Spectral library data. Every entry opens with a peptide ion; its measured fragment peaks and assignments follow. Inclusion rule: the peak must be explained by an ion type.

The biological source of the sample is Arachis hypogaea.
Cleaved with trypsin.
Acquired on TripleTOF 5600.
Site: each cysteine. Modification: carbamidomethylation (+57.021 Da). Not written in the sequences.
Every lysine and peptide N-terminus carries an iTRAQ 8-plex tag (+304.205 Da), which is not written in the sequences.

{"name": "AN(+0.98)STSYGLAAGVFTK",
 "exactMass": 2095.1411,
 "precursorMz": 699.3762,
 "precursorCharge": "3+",
 "moz": [136.072, 376.249, 451.313, 491.269, 552.362, 578.300, 679.346, 748.358, 766.400, 855.516, 986.481, 1170.596],
 "rel": [71, 14, 100, 36, 40, 18, 20, 26, 22, 17, 26, 17],
 "ann": ["imm(Y)", "b1", "y1", "b2", "y2", "b3", "b4", "b5-H2O", "b5", "y5", "b7", "b9"]}
ID confidence: high, 99%